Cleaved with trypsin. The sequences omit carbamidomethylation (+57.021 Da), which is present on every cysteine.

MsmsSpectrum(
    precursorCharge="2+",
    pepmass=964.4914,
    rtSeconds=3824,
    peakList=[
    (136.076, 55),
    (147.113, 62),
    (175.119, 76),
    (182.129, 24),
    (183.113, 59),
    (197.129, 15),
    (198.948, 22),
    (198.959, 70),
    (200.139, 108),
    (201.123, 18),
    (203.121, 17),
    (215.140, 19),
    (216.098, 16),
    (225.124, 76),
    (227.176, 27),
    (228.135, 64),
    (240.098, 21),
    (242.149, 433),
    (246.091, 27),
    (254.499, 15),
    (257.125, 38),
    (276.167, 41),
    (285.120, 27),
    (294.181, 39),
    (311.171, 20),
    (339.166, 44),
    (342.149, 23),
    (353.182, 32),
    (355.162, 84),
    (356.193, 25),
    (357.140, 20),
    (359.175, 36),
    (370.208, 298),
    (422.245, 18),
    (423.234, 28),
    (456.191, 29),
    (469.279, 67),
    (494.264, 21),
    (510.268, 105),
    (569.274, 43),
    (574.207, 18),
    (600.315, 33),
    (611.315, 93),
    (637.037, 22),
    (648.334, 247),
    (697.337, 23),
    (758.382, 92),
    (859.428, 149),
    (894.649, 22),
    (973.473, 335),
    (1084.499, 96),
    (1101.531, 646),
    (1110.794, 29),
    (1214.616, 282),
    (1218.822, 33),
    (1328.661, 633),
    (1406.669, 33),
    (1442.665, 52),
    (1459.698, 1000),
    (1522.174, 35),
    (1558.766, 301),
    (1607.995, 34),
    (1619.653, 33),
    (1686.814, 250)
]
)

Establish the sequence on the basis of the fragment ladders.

A neutral mass of 1926.968 Da follows from the precursor at m/z 964.4914 with charge 2+.

y-ion ladder, read starting at the C-terminus, from H2O plus a proton (19.018):
y1 175.119: +156.101 = R
y2 276.167: +101.048 = T
y3 423.234: +147.067 = F
y4 510.268: +87.034 = S
y5 611.315: +101.047 = T
y6 758.382: +147.067 = F
y7 859.428: +101.046 = T
y8 973.473: +114.045 = N
y9 1101.531: +128.058 = Q
y10 1214.616: +113.085 = L/I
y11 1328.661: +114.045 = N
y12 1459.698: +131.037 = M
y13 1558.766: +99.068 = V
y14 1686.814: +128.048 = Q
Delta mass, final y ion to intact peptide (MH+): 241.16 = a gap that may be K + L/I, or L/I + Q (this step gives no order)

From the N-terminus, the b series, with one proton (1.007) as its origin:
b2 242.149: +241.142 = a gap that may be L/I + Q (this step gives no order)
b3 370.208: +128.059 = Q
b4 469.279: +99.071 = V
b5 600.315: +131.036 = M

From these steps alone: <241.142>QVMNLQNTFTSFTR. I and L are not distinguished.

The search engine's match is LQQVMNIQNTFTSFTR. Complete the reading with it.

LQ weighs 241.143, for the gap of 241.142.
Whole peptide: calculated 1926.962 Da, measured 1926.968.

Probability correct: 0.99
Matched peaks: 175.119: y1 +R | 276.167: y2 +T | 423.234: y3 +F | 510.268: y4 +S | 611.315: y5 +T | 758.382: y6 +F | 859.428: y7 +T | 973.473: y8 +N | 1101.531: y9 +Q | 1214.616: y10 +I | 1328.661: y11 +N | 1459.698: y12 +M | 1558.766: y13 +V | 1686.814: y14 +Q | 242.149: b2 +LQ | 370.208: b3 +Q | 469.279: b4 +V | 600.315: b5 +M | 1084.499: y9-NH3 | 1442.665: y12-NH3 | 225.124: b2-NH3 | 353.182: b3-NH3 | 697.337: b6-NH3 | 200.139: int(QV-CO) | 216.098: int(NT) | 228.135: int(QV) | 246.091: int(MN) | 257.125: int(QQ) | 356.193: int(QQV) | 359.175: int(QVM)